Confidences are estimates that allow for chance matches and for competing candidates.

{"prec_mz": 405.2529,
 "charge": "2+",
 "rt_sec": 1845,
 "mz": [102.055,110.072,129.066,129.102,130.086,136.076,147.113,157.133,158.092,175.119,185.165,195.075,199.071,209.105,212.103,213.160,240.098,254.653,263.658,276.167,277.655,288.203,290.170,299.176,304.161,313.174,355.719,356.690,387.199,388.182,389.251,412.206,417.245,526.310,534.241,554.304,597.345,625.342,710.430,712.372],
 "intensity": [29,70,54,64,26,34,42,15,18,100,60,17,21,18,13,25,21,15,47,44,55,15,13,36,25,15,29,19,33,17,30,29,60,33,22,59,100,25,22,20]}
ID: VLAHTLR
Est. probability: 99%
Theoretical neutral mass: 808.4919 Da | Mass error: -0.8 ppm | Explained intensity: 45% | Bonds covered: 6 of 6 | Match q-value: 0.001 | Source protein: Leucine-rich single-pass membrane protein 2 (Lsmem2, A0A571BE98) | Residues: 115-121 | Species: Mus musculus | Measured neutral mass: 808.491 Da | Order taken from the database: none
Labelled peaks: 110.072 -> immonium H, 158.092 -> y1-NH3+, 175.119 -> y1+, 185.165 -> a2+, 209.105 -> int(AH), 213.160 -> b2+, 254.653 -> y4-H2O++, 263.658 -> y4++, 288.203 -> y2+, 290.170 -> y5-H2O++, 299.176 -> y5++, 355.719 -> y6++, 389.251 -> y3+, 526.310 -> y4+, 597.345 -> y5+, 710.430 -> y6+

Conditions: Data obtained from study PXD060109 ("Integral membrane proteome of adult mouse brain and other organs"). The sample originates from Mus musculus. The digest was prepared with trypsin.